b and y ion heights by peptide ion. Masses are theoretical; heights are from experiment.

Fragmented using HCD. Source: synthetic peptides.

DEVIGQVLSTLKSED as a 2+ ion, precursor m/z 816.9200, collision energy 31
m=134.0448;h=20 [y1+],
m=245.0768;h=1000 [b2+],
m=344.1452;h=820 [b3+],
m=350.1194;h=50 [y3+],
m=457.2293;h=130 [b4+],
m=478.2144;h=270 [y4+],
m=514.2507;h=50 [b5+],
m=591.2985;h=130 [y5+],
m=642.3093;h=90 [b6+],
m=692.3461;h=130 [y6+],
m=741.3777;h=130 [b7+],
m=779.3781;h=280 [y7+],
m=854.4618;h=50 [b8+],
m=892.4622;h=270 [y8+],
m=991.5306;h=200 [y9+],
m=1119.5892;h=70 [y10+],
m=1176.6107;h=460 [y11+],
m=1289.6947;h=180 [y12+]

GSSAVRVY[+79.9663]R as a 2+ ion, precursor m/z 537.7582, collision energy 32
m=145.0608;h=220 [b2+],
m=175.1190;h=930 [y1+],
m=232.0928;h=90 [b3+],
m=303.1299;h=410 [b4+],
m=337.1627;h=270 [y4++],
m=386.6969;h=260 [y5++],
m=402.1983;h=180 [b5+],
m=418.1486;h=320 [y2+],
m=422.2155;h=550 [y6++],
m=465.7315;h=970 [y7++],
m=509.2475;h=450 [y8++],
m=517.2170;h=1000 [y3+],
m=558.2994;h=430 [b6+],
m=673.3181;h=150 [y4+],
m=900.3975;h=870 [b8+]

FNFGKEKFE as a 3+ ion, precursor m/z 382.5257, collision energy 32
m=148.0604;h=660 [y1+],
m=262.1186;h=460 [b2+],
m=295.1288;h=510 [y2+],
m=369.1951;h=510 [y6++],
m=423.2238;h=370 [y3+],
m=442.7292;h=450 [y7++],
m=499.7584;h=110 [b8++],
m=552.2664;h=470 [y4+],
m=680.3614;h=210 [y5+],
m=737.3828;h=1000 [y6+],
m=884.4512;h=140 [y7+]

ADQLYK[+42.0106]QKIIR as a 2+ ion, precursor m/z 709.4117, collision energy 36
m=175.1190;h=270 [y1+],
m=187.0713;h=180 [b2+],
m=288.2030;h=170 [y2+],
m=315.1299;h=480 [b3+],
m=401.2871;h=170 [y3+],
m=414.2767;h=100 [y6++],
m=428.2140;h=90 [b4+],
m=495.8084;h=140 [y7++],
m=529.3820;h=190 [y4+],
m=552.3504;h=70 [y8++],
m=591.2773;h=10 [b5+],
m=616.3797;h=50 [y9++],
m=657.4406;h=390 [y5+],
m=673.8932;h=40 [y10++],
m=827.5461;h=620 [y6+],
m=990.6095;h=1000 [y7+],
m=1103.6935;h=380 [y8+],
m=1130.6205;h=10 [b9+],
m=1231.7521;h=50 [y9+]

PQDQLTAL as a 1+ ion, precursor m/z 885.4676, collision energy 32
m=203.1390;h=10 [y2+],
m=226.1186;h=530 [b2+],
m=304.1867;h=20 [y3+],
m=341.1456;h=760 [b3+],
m=469.2041;h=1000 [b4+],
m=545.3293;h=20 [y5+],
m=582.2882;h=440 [b5+],
m=683.3359;h=110 [b6+],
m=754.3730;h=110 [b7+]

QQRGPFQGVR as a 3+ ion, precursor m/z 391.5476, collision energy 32
m=175.1190;h=755 [y1+],
m=235.6271;h=41 [b4++],
m=274.1874;h=82 [y2+],
m=284.1535;h=61 [b5++],
m=331.2088;h=1000 [y3+],
m=352.1979;h=20 [y6++],
m=413.2256;h=61 [b3+],
m=458.7592;h=184 [y8++],
m=459.2674;h=898 [y4+],
m=470.2470;h=102 [b4+],
m=499.7620;h=20 [b9++],
m=522.7885;h=224 [y9++],
m=606.3358;h=286 [y5+],
m=703.3886;h=61 [y6+],
m=714.3682;h=61 [b6+],
m=760.4100;h=82 [y7+]

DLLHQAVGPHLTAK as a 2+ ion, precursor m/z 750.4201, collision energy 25
m=147.1128;h=170 [y1+],
m=218.1499;h=80 [y2+],
m=229.1183;h=210 [b2+],
m=319.1976;h=270 [y3+],
m=432.2816;h=130 [y4+],
m=479.2613;h=500 [b4+],
m=534.7829;h=80 [b10++],
m=579.8226;h=1000 [y11++],
m=591.3250;h=60 [b11++],
m=607.3198;h=420 [b5+],
m=636.3646;h=250 [y12++],
m=641.8488;h=220 [b12++],
m=666.3933;h=180 [y6+],
m=677.3673;h=270 [b13++],
m=678.3569;h=340 [b6+],
m=692.9066;h=280 [y13++],
m=723.4148;h=710 [y7+],
m=777.4254;h=460 [b7+],
m=822.4832;h=340 [y8+],
m=834.4468;h=80 [b8+],
m=893.5203;h=530 [y9+],
m=1021.5789;h=470 [y10+],
m=1068.5585;h=140 [b10+],
m=1158.6378;h=210 [y11+],
m=1181.6426;h=130 [b11+],
m=1282.6902;h=70 [b12+]

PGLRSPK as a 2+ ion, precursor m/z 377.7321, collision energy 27
m=147.1128;h=100 [y1+],
m=155.0815;h=100 [b2+],
m=244.1656;h=70 [y2+],
m=256.1530;h=90 [b5++],
m=268.1656;h=30 [b3+],
m=304.6794;h=100 [b6++],
m=331.1976;h=40 [y3+],
m=424.2667;h=70 [b4+],
m=487.2987;h=70 [y4+],
m=511.2987;h=120 [b5+],
m=600.3828;h=170 [y5+],
m=657.4042;h=1000 [y6+]

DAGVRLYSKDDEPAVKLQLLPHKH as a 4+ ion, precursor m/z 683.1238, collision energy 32
m=156.0768;h=1000 [y1+],
m=187.0713;h=34 [b2+],
m=244.0928;h=23 [b3+],
m=259.6453;h=23 [y4++],
m=284.1717;h=80 [y2+],
m=421.2306;h=57 [y3+],
m=436.7587;h=23 [y7++],
m=460.9540;h=23 [y12+++],
m=493.3007;h=45 [y8++],
m=495.7720;h=34 [b9++],
m=499.2623;h=45 [b5+],
m=518.2834;h=284 [y4+],
m=553.2855;h=148 [b10++],
m=557.3482;h=34 [y9++],
m=610.7990;h=125 [b11++],
m=612.3464;h=57 [b6+],
m=619.9950;h=34 [b17+++],
m=631.3674;h=68 [y5+],
m=675.3203;h=125 [b12++],
m=690.9274;h=250 [y12++],
m=744.4515;h=57 [y6+],
m=755.4487;h=34 [y13++],
m=759.3652;h=114 [b14++],
m=775.4097;h=114 [b7+],
m=808.8994;h=136 [b15++],
m=812.9621;h=57 [y14++],
m=848.4746;h=34 [y22+++],
m=858.8062;h=114 [b23+++],
m=862.4418;h=80 [b8+],
m=870.4756;h=114 [y15++],
m=872.5101;h=57 [y7+],
m=872.9468;h=80 [b16++],
m=985.5942;h=57 [y8+],
m=990.5367;h=57 [b9+],
m=1106.6023;h=34 [b20++]